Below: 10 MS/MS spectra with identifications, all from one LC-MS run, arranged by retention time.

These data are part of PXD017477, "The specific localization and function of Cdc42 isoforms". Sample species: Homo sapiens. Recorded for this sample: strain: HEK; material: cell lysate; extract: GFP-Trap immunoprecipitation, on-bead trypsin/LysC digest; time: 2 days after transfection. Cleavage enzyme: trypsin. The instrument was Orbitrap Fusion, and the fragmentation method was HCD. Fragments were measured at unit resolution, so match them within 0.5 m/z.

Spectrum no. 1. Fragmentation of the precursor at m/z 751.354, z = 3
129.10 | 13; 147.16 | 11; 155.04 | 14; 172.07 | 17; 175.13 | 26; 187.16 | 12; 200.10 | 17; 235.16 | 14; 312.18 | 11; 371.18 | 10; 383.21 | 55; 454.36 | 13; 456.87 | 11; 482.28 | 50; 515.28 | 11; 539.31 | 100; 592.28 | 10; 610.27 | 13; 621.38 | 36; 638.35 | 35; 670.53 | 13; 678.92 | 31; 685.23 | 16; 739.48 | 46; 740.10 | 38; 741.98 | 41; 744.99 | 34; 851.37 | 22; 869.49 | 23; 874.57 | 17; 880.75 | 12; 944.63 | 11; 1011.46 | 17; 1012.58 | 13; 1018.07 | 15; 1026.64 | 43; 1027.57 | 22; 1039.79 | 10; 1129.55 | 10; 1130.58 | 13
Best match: AGDRDPLGNDCPEQDRLPQR
Posterior probability: 0.90
Marked peaks: 383.21 b4-17 or y3-17; 621.38 y10^2+; 678.92 y11^2+; 175.13 y1; 869.49 y15^2+; 1011.46 b10; 129.10 b2; 1012.58 b10 isotope; 515.28 b5; 456.87 y7^2+; 1039.79 b19^2+

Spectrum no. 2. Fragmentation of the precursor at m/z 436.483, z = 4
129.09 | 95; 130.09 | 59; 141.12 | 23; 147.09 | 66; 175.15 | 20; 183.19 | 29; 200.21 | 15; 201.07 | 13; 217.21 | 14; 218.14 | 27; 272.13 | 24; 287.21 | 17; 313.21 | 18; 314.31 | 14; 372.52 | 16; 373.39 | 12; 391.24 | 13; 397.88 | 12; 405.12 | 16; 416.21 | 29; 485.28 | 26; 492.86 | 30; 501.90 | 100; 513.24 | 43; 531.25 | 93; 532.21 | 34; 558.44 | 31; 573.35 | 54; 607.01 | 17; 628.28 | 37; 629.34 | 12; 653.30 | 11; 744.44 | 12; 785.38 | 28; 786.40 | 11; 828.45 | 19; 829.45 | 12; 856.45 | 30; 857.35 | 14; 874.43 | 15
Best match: KALCDPLEEVREAAAK
Posterior probability: 0.90
Marked peaks: 501.90 y9^2+; 129.09 y1-18; 531.25 b5; 147.09 y1; 513.24 b5-18; 628.28 b6; 532.21 b5 isotope; 558.44 y10^2+; 492.86 y9-18^2+; 183.19 b2-17; 416.21 b4; 218.14 y2; 272.13 y3-17; 313.21 b3; 607.01 y11^2+; 405.12 y11^3+; 200.21 b2 or y2-18; 744.44 y7; 629.34 b6 isotope

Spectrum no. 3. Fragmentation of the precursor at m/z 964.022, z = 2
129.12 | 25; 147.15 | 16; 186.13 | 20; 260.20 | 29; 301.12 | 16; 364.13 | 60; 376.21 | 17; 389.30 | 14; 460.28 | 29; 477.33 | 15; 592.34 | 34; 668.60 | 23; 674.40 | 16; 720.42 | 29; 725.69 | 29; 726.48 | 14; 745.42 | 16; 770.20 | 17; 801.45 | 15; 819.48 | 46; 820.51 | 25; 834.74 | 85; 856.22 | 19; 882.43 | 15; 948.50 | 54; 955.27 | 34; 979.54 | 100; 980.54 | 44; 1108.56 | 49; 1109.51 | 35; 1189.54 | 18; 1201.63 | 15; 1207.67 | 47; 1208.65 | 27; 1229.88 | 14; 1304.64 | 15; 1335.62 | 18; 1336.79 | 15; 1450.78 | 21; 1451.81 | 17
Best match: LCFLDKVEPHATIAEIK
Posterior probability: 0.90
Marked peaks: 979.54 y9; 834.74 b15^2+; 364.13 b3; 948.50 b8; 1108.56 y10; 1207.67 y11; 819.48 b7; 980.54 y9 isotope; 1109.51 y10 isotope; 592.34 b5; 955.27 prec-18^2+; 260.20 y2; 460.28 y4; 720.42 b6; 1208.65 y11 isotope; 129.12 y1-18; 820.51 b7 isotope; 668.60 y12^2+; 1450.78 y13; 856.22 y15^2+; 1335.62 y12; 770.20 b14^2+; 1451.81 y13 isotope; 745.42 y7; 147.15 y1; 674.40 y6; 882.43 y8; 477.33 b4; 801.45 b7-18; 1336.79 y12 isotope; 389.30 y3

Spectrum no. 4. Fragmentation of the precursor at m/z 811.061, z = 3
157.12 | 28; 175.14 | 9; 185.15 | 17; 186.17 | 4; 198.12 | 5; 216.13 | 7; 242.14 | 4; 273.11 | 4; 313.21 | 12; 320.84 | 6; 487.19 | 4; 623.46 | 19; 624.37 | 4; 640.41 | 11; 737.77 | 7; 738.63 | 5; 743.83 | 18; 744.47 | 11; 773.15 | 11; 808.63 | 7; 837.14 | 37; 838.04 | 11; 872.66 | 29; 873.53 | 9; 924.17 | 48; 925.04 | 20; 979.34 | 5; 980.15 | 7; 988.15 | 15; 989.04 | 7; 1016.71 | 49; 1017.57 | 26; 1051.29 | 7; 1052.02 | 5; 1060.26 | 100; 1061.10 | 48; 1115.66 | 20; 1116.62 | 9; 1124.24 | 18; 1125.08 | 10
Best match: ALQSGQCAGAALDVFTEEPPRDR
Posterior probability: 0.90
Marked peaks: 1060.26 y20^2+; 1016.71 y19^2+; 924.17 y17^2+; 837.14 y15^2+; 872.66 y16^2+; 157.12 a2 or y1-18; 623.46 y10^2+ or y5-17; 1124.24 y21^2+; 185.15 b2; 988.15 y18^2+; 313.21 b3; 640.41 y5; 773.15 y13^2+; 175.14 y1; 808.63 y14^2+; 737.77 y12^2+; 320.84 y5^2+; 273.11 y2-17

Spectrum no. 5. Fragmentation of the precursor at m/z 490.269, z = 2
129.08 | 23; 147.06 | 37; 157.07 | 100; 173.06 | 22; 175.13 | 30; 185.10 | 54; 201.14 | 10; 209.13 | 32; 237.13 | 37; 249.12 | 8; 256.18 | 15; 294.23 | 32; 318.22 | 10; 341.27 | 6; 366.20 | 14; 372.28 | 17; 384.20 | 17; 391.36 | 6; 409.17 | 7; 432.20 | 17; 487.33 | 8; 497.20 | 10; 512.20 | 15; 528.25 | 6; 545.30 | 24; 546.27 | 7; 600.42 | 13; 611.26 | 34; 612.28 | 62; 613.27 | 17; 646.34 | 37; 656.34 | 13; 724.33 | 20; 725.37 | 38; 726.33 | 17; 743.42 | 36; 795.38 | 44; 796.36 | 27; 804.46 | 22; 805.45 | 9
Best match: ALAIVCDFK
Posterior probability: 0.90
Marked peaks: 157.07 a2; 185.10 b2; 795.38 y7; 147.06 y1; 611.26 y5; 294.23 y2; 796.36 y7 isotope; 129.08 y1-18; 724.33 y6; 256.18 b3; 512.20 y4; 409.17 y3; 341.27 a4; 391.36 y3-18

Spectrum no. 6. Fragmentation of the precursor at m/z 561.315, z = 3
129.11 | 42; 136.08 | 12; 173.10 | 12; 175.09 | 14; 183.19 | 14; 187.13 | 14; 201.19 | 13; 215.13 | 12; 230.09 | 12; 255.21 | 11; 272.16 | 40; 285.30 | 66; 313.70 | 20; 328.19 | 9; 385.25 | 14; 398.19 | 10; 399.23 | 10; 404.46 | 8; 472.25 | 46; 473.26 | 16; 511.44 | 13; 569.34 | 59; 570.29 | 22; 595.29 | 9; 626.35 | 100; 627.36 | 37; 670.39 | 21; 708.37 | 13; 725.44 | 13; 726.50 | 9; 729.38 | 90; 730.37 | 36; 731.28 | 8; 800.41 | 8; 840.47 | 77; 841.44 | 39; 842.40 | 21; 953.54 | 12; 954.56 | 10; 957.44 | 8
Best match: KVGILDVDLCGPSIPR
Posterior probability: 0.90
Marked peaks: 626.35 y6 or b6; 729.38 y7; 840.47 b8; 285.30 b3 or y5^2+; 569.34 y5; 472.25 y4; 272.16 y2; 841.44 b8 isotope; 730.37 y7 isotope; 570.29 y5 isotope; 313.70 b6^2+ or y6^2+; 473.26 y4 isotope; 175.09 y1; 385.25 y3; 708.37 b7-17; 725.44 b7; 511.44 b5; 953.54 b9; 255.21 y2-17; 398.19 b4; 954.56 b9 isotope; 957.44 y9

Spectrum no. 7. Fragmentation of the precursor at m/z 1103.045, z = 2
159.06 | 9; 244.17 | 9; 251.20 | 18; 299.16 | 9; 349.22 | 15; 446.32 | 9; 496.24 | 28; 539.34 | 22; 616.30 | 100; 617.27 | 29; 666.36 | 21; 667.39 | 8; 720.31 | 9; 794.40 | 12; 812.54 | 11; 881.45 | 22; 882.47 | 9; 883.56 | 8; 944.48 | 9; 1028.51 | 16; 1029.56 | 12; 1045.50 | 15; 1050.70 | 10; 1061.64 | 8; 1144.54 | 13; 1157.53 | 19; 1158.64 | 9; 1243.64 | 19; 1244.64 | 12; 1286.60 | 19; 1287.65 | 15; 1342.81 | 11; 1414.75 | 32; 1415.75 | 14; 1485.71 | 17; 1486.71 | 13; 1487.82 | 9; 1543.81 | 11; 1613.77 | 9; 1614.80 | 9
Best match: INNACFEAVVVTNTIPQEDK
Posterior probability: 0.90
Marked peaks: 616.30 y5; 617.27 y5 isotope; 1243.64 y11; 1028.51 y9-17; 1045.50 y9; 1144.54 y10; 1244.64 y11 isotope; 1029.56 y9-17 isotope; 1342.81 y12; 244.17 y2-18; 944.48 y8; 1061.64 b10

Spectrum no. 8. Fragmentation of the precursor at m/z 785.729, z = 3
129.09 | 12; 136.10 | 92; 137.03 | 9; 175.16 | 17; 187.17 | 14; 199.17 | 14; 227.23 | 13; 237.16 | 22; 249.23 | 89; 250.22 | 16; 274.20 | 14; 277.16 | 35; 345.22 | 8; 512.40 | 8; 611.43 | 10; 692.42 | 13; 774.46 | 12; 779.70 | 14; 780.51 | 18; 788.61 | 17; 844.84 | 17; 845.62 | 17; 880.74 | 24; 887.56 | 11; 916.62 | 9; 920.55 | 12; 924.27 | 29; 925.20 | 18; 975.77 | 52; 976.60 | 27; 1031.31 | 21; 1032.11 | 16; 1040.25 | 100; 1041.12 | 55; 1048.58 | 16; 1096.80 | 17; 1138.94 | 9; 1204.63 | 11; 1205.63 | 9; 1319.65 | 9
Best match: YLECSALQQDGVKEVFAEAVR
Posterior probability: 0.90
Marked peaks: 1040.25 y19^2+; 136.10 Y immonium; 249.23 a2; 975.77 y18^2+; 277.16 b2; 924.27 y17^2+; 880.74 y16^2+; 844.84 y15^2+; 1096.80 y20^2+; 175.16 y1; 788.61 y14^2+; 1048.58 y9; 274.20 y2; 692.42 y6; 920.55 y8; 1204.63 y11; 1205.63 y11 isotope; 1319.65 y12; 345.22 y3

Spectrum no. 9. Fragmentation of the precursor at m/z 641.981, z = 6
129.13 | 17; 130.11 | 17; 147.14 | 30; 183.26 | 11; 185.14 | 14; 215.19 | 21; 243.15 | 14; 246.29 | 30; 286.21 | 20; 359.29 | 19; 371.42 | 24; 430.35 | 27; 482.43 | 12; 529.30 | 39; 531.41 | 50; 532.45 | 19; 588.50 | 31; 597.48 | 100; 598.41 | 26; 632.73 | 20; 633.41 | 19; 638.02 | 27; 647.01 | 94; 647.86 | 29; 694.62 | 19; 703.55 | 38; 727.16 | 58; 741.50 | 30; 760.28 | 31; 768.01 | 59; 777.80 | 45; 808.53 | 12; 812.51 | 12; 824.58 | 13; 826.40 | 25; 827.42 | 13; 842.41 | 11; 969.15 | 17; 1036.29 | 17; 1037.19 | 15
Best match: EQRDPTVHDDVLELEMDELNRHECMAPLTALVK
Posterior probability: 0.90
Marked peaks: 597.48 b10^2+; 647.01 b11^2+; 768.01 b13^2+; 531.41 y5; 529.30 b4; 703.55 b12^2+; 588.50 y11^2+; 147.14 y1; 246.29 y2; 741.50 y7; 430.35 y4; 826.40 b7; 371.42 y7^2+; 532.45 y5 isotope; 359.29 y3; 1036.29 y18^2+ or b26^3+; 129.13 y1-18; 969.15 b24^3+; 824.58 b14^2+; 827.42 b7 isotope; 482.43 b8^2+; 812.51 y8

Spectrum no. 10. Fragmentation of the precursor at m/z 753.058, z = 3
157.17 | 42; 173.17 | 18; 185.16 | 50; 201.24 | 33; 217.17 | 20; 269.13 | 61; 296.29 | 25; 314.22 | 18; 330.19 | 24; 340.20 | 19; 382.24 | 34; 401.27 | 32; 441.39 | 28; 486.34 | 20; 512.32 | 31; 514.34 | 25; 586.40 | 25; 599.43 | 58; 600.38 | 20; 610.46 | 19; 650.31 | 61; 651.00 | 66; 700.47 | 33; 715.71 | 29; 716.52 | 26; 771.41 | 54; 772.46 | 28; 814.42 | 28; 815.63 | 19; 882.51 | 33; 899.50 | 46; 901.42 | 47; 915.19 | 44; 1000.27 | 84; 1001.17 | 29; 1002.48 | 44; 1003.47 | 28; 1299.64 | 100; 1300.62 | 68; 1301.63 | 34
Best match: LATDLLSLMPSLTSGEVAHCAK
Posterior probability: 0.90
Marked peaks: 1299.64 y13; 1300.62 y13 isotope; 650.31 y13^2+; 599.43 a6; 185.16 b2; 901.42 y9; 1002.48 y10; 157.17 a2; 201.24 b4^2+ or y2-17; 401.27 b4; 715.71 y21^3+ or y14^2+; 814.42 y8; 1003.47 y10 isotope; 514.34 b5; 486.34 a5; 314.22 b6^2+